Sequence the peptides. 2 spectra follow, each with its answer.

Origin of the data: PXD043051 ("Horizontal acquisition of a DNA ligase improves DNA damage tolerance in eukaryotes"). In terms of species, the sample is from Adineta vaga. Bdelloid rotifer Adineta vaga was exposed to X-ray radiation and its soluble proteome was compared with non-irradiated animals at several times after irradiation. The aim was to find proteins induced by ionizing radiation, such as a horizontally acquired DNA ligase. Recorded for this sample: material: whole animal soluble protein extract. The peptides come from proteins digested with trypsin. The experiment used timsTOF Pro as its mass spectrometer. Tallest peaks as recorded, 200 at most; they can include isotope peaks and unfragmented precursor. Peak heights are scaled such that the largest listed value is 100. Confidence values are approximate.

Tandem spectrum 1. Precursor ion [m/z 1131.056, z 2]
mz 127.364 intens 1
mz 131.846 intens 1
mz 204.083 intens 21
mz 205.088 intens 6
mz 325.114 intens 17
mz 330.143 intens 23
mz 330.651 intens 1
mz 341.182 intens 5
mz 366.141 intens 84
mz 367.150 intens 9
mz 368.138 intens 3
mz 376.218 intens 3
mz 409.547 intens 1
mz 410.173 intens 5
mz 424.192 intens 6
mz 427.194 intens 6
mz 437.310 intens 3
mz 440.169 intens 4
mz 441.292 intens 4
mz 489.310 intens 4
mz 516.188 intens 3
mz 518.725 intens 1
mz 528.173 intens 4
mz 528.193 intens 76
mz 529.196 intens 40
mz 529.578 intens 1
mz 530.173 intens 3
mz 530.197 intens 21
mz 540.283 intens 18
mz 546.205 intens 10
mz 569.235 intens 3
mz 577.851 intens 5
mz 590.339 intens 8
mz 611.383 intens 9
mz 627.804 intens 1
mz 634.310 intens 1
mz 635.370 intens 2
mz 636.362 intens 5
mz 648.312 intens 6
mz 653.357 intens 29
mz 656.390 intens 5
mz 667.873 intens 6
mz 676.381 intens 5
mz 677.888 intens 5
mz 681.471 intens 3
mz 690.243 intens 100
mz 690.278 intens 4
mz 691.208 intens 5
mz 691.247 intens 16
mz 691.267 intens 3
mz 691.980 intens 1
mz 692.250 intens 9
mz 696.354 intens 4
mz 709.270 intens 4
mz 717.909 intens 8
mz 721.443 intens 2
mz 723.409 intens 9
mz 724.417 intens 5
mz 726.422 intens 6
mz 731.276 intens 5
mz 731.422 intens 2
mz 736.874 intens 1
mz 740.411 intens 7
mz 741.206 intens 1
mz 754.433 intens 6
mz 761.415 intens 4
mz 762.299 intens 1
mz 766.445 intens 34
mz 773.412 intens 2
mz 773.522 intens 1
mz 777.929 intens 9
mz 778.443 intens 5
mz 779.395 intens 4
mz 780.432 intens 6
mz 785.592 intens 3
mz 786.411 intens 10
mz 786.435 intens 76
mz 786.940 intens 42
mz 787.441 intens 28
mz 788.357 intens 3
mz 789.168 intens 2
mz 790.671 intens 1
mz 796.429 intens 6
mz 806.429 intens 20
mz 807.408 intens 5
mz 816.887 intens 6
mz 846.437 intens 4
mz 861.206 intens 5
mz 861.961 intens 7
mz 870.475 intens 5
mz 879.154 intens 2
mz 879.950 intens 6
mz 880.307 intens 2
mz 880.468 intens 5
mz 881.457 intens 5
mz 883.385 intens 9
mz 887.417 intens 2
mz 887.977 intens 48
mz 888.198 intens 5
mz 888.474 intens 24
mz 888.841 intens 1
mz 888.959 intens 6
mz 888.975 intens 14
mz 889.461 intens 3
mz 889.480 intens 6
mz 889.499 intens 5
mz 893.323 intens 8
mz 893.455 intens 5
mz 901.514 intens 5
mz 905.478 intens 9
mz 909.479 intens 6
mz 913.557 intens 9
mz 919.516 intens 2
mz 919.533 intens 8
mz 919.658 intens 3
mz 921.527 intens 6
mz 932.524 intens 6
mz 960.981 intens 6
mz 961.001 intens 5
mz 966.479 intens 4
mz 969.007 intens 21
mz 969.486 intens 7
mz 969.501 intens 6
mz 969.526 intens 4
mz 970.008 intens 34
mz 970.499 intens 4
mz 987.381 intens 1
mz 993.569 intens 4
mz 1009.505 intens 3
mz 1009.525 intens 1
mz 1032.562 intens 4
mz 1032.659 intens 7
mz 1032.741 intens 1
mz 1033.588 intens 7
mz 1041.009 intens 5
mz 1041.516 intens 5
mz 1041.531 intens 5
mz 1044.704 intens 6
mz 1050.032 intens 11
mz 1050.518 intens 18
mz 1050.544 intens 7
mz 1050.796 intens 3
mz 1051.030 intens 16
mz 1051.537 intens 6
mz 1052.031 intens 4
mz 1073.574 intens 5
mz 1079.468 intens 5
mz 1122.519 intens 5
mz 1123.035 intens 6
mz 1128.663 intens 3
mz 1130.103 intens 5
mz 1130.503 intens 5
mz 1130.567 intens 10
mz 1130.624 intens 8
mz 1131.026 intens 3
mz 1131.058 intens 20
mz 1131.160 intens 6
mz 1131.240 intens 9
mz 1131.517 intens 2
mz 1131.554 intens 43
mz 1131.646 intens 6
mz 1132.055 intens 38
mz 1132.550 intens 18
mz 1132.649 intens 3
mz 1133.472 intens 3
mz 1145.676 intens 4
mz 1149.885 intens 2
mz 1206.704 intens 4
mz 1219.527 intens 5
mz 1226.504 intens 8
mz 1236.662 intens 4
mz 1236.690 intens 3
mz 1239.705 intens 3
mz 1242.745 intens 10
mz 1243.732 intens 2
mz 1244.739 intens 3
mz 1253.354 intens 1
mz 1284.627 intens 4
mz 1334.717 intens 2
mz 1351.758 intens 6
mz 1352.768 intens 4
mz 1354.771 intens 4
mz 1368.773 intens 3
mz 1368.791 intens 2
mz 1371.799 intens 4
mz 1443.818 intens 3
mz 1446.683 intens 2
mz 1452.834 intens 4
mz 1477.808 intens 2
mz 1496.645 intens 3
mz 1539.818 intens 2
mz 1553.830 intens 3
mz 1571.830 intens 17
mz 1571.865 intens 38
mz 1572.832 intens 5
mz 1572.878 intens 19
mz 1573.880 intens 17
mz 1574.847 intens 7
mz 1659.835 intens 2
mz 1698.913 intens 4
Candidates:
#1 GASNPIIIN[Glycan:HexNAc2Hex3]ITQK	fairly confident, 90%
Bond coverage: 8 of 12
Measured neutral mass: 2260.097 Da
Interpreted peaks: 204.083 is HexNAc | 205.088 is HexNAc iso1 | 330.143 is b_4 | 366.141 is HexHexNAc | 410.173 is b_5-NH3 | 427.194 is b_5 | 489.310 is y_4 | 528.193 is Hex2HexNAc | 529.196 is Hex2HexNAc iso1 | 530.197 is Hex2HexNAc iso2 | 540.283 is b_6 | 653.357 is b_7 | 656.390 is y_12++ | 766.445 is b_8 | 786.435 is Y1++ | 786.940 is Y1++ iso1 | 787.441 is Y1++ iso2 | 887.977 is Y2++ | 888.474 is Y2++ iso1 | 888.975 is Y2++ iso2 | 889.480 is Y2++ iso3 | 969.007 is Y3++ | 969.501 is Y3++ iso1 | 993.569 is b_10 | 1050.032 is Y4++ | 1131.058 is p++ | 1571.865 is Y1 | 1572.878 is Y1 iso1 | 1573.880 is Y1 iso2

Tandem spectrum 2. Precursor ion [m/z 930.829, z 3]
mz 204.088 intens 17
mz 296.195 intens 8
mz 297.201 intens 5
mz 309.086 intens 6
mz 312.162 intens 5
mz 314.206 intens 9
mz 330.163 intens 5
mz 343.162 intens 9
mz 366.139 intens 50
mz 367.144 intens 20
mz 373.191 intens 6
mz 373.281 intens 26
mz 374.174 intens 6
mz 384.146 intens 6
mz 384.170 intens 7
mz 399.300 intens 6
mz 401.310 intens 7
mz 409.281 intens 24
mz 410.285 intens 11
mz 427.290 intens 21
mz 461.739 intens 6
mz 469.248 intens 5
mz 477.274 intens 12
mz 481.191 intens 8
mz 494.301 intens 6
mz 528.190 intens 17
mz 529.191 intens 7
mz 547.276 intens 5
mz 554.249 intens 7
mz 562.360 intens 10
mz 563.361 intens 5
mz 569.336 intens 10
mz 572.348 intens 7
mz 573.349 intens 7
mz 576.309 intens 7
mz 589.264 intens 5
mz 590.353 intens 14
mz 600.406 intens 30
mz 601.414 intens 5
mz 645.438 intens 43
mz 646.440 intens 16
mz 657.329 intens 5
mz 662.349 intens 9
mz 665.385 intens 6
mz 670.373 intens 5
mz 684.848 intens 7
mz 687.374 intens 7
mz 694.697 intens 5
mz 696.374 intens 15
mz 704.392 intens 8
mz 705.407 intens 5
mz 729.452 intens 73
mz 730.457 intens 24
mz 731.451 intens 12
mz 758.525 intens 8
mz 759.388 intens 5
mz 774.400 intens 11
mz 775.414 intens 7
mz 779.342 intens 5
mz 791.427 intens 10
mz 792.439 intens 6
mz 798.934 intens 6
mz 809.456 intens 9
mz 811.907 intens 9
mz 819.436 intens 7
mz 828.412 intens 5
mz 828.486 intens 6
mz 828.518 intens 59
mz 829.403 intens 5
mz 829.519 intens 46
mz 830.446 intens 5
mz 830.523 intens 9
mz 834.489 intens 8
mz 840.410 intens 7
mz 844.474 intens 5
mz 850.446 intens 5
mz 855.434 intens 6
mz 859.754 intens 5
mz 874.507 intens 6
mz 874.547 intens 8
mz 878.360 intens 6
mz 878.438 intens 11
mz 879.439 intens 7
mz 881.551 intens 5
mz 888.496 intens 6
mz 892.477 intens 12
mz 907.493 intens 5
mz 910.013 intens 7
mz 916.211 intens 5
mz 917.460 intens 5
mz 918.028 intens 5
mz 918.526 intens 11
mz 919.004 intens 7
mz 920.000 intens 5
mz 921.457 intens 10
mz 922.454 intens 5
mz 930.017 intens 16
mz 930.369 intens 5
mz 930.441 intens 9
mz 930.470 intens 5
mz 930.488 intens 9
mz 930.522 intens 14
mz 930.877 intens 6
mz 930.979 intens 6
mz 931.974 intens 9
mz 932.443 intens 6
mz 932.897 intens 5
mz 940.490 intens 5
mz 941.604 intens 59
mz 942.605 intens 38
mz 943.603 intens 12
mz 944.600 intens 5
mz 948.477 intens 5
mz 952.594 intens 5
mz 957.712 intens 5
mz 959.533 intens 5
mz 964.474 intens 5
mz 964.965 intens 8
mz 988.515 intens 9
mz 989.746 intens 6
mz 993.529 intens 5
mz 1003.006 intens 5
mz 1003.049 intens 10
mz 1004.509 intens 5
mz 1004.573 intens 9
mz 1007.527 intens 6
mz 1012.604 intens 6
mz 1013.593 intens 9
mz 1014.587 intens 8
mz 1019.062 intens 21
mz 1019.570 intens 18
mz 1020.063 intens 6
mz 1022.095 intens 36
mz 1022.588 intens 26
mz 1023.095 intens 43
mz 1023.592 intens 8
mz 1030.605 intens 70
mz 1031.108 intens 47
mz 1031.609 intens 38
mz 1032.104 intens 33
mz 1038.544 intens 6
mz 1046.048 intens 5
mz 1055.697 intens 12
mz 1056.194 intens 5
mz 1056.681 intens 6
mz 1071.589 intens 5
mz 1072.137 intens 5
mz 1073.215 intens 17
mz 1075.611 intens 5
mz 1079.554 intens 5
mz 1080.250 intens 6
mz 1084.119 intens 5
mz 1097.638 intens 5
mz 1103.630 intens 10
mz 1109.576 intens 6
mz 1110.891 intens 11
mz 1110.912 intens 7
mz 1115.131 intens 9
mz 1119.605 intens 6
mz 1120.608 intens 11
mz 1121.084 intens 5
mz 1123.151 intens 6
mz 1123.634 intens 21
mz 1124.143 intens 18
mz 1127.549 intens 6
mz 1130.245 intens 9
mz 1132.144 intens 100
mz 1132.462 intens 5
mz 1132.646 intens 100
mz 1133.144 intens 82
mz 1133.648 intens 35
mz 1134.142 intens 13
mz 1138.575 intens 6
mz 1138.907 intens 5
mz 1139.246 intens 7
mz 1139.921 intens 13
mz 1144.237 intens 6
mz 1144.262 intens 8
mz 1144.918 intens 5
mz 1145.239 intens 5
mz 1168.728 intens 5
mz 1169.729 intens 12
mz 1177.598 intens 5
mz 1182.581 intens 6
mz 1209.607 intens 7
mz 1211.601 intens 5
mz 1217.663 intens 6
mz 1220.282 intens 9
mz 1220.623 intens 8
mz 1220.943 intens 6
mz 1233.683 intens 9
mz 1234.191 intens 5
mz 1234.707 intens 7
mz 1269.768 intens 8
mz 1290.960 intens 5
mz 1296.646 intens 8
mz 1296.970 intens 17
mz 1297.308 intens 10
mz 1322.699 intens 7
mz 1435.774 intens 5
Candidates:
#1 LISIYN[Glycan:HexNAc2Hex2]STNLLVENILLK	fairly confident, 90%
Bond coverage: 11 of 17
Measured neutral mass: 2789.465 Da
Interpreted peaks: 204.088 is HexNAc | 296.195 is b_3-H2O | 314.206 is b_3 | 343.162 is internal-VEN | 366.139 is HexHexNAc | 367.144 is HexHexNAc iso1 | 373.281 is y_3 | 409.281 is b_4-H2O | 410.285 is b_4-H2O iso1 | 427.290 is b_4 | 528.190 is Hex2HexNAc | 529.191 is Hex2HexNAc iso1 | 562.360 is a_5 | 563.361 is a_5 iso1 | 572.348 is b_5-H2O | 590.353 is b_5 | 600.406 is y_5 | 601.414 is y_5 iso1 | 687.374 is b_6-NH3 | 704.392 is b_6 | 729.452 is y_6 | 730.457 is y_6 iso1 | 774.400 is b_7-NH3 | 791.427 is b_7 | 828.518 is y_7 | 829.519 is y_7 iso1 | 830.523 is y_7 iso2 | 892.477 is b_8 | 941.604 is y_8 | 942.605 is y_8 iso1 | 943.603 is y_8 iso2 | 944.600 is y_8 iso3 | 988.515 is b_9-H2O | 1030.605 is Y0++ | 1031.108 is Y0++ iso1 | 1031.609 is Y0++ iso2 | 1032.104 is Y0++ iso3 | 1119.605 is b_10 | 1132.144 is Y1++ | 1132.646 is Y1++ iso1 | 1133.144 is Y1++ iso2 | 1133.648 is Y1++ iso3 | 1233.683 is Y2++ | 1234.191 is Y2++ iso1 | 1269.768 is y_11